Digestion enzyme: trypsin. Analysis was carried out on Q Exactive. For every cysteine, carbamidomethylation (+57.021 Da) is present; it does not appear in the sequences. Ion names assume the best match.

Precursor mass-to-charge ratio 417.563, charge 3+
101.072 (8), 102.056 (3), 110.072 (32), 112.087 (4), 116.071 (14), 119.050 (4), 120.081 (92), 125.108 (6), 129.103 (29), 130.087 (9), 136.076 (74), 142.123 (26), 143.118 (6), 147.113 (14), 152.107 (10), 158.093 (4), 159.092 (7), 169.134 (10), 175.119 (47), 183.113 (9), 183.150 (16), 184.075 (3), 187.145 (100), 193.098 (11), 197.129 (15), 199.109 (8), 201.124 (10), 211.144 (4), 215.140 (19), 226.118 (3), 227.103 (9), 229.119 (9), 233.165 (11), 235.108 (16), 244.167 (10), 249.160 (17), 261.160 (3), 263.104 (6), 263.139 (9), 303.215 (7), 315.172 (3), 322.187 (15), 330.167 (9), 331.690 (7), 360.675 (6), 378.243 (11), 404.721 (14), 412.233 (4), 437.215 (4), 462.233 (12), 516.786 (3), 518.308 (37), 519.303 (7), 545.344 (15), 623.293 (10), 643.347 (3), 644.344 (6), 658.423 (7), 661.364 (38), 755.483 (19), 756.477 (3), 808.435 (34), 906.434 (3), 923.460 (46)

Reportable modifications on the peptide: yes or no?
Yes, it is modified: methylation on E6.

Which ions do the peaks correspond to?
175.119 -> y1 +R; 303.215 -> y2 +K; 518.308 -> y4 +TN; 661.364 -> y5 +E(+14.02); 808.435 -> y6 +F; 404.721 -> y6++; 923.460 -> y7 +D; 462.233 -> y7++; 215.140 -> b2 +LT; 158.093 -> y1-NH3; 644.344 -> y5-NH3; 906.434 -> y7-NH3; 197.129 -> b2-H2O; 187.145 -> a2; 201.124 -> internal-LD-CO; 229.119 -> internal-LD; 235.108 -> internal-DF-CO; 263.104 -> internal-DF; 330.167 -> internal-TLD; 112.087 -> R-NH3 immonium; 120.081 -> F immonium

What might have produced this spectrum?
LTLDFE(+14.02)TNKR
Assignment confidence: 90%
Next best: none close

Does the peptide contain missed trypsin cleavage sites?
1 missed, following K9.

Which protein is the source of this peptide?
Small ribosomal subunit protein eS17 (rps-17, P27770), residues 24 to 33.

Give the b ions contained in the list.
b2.

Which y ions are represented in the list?
y1, y2, y4, y5, y6 and y7.